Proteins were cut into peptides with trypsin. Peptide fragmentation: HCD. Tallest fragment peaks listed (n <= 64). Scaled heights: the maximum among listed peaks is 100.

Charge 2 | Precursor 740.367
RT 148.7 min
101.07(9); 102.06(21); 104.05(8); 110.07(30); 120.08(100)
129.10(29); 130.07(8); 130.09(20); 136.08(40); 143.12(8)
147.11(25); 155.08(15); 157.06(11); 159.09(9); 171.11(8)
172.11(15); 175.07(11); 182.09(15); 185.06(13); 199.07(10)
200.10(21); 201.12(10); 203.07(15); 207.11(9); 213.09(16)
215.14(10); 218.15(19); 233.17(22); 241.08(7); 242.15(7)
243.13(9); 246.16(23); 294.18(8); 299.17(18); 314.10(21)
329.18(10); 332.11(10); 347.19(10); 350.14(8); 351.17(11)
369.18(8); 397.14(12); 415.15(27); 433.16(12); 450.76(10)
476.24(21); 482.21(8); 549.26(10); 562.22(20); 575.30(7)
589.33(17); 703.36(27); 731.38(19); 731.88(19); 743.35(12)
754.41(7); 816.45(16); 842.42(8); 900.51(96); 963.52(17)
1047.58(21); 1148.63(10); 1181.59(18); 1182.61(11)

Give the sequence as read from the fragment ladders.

The precursor at m/z 740.367 with charge 2+ has a neutral mass of 1478.719 Da.

Series: y; read from: C-terminus; start: water plus a proton (19.018):
y1 147.11: +128.09 = K
y2 218.15: +71.04 = A
y3 347.19: +129.04 = E
y4 476.24: +129.05 = E
y5 589.33: +113.09 = L/I
y 900.51: +311.18 = an unassigned stretch
y 1047.58: +147.07 = F
y 1148.63: +101.05 = T
From the final y ion to the full peptide (MH+): 331.10 = an unassigned stretch

b ladder as read from the N-terminus, with a proton (1.007) as the base:
b2 203.07: +202.06 = possibly A + M, or D + S
b3 332.11: +129.04 = E
b4 433.16: +101.05 = T

These singly charged ions give only part of the sequence: <202.06>ETF<311.18>LEEAK. Each L may be isoleucine.

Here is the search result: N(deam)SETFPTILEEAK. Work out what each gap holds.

The gap of 202.06 is N(deam)S, calculated 202.059.
The gap of 311.18 is PTI, calculated 311.185.
Total: 1478.714 Da calculated, 1478.719 Da from the precursor.

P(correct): 99%
Matched peaks: 147.11 (y1); 218.15 (y2); 347.19 (y3); 476.24 (y4); 589.33 (y5); 900.51 (y8); 450.76 (y8^2); 1047.58 (y9); 1148.63 (y10); 203.07 (b2); 332.11 (b3); 433.16 (b4); 129.10 (y1-H2O); 130.09 (y1-NH3); 201.12 (y2-NH3); 329.18 (y3-H2O); 185.06 (b2-H2O); 314.10 (b3-H2O); 415.15 (b4-H2O); 562.22 (b5-H2O); 175.07 (a2); 215.14 (int. TI); 243.13 (int. LE); 102.06 (immonium E); 120.08 (immonium F)